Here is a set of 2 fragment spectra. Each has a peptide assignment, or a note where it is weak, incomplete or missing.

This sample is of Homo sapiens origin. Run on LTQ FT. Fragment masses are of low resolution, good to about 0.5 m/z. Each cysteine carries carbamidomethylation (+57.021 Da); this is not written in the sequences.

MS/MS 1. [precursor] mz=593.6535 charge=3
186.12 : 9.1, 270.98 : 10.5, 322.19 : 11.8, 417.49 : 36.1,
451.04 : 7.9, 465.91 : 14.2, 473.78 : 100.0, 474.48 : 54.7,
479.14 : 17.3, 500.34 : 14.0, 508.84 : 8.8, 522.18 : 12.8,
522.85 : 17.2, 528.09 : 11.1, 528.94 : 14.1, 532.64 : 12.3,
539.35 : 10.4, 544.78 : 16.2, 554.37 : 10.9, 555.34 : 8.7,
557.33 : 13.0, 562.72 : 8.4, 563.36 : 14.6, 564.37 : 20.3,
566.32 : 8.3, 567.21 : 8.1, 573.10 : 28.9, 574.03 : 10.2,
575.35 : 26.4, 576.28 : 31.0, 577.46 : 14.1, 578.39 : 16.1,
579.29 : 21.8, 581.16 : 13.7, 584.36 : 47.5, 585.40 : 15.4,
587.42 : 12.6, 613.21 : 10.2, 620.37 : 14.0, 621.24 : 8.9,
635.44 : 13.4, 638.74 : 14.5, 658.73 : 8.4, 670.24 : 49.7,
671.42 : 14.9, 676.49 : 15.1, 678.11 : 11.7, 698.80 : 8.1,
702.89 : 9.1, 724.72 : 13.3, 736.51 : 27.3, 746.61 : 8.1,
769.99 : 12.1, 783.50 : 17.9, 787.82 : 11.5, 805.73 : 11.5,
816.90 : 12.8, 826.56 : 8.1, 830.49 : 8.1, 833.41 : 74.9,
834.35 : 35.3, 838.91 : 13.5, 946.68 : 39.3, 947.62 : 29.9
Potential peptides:
  RP(+15.99)ASNPPPISNQATKGK, probability 25%
  RPASNPP(+15.99)PISNQATKGK, probability 15%
  RPASNP(+15.99)PPISNQATKGK, probability 5%
What each peak is (top candidate): y8 2+ or b8 2+ 417.49, b9 2+ or y9 2+ 473.78, b12 2+ 638.74, y13 2+ 676.49, b14 2+ 724.72, b7 736.51, y7 746.61, y8 or b8 833.41, y9 or b9 946.68

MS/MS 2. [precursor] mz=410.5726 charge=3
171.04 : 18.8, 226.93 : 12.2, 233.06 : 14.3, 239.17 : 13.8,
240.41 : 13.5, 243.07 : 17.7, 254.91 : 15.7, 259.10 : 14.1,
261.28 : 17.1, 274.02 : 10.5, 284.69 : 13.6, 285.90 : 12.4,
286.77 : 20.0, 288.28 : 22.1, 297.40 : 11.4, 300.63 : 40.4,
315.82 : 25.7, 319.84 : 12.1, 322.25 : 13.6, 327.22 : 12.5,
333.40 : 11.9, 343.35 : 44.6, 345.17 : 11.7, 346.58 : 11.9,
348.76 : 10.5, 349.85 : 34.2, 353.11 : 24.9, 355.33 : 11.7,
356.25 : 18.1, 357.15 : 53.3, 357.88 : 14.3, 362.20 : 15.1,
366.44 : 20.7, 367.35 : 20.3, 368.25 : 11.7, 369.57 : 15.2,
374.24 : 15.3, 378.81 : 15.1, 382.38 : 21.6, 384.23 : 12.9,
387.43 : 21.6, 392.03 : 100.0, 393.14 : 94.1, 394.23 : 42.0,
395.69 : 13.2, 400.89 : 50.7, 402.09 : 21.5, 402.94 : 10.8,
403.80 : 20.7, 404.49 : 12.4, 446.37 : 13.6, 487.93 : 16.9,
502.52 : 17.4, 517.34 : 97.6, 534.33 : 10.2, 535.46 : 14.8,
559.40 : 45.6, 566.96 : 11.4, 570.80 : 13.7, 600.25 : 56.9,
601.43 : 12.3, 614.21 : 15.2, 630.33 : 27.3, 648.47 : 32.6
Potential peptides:
  VRMNVLADALK, probability 60%
What each peak is: y5 2+ 259.10, b5 2+ 300.63, y6 2+ 315.82, b6 2+ 357.15, y4 446.37, y9 2+ 487.93, y5 517.34, b5 600.25, b5 isotope 601.43, y6 630.33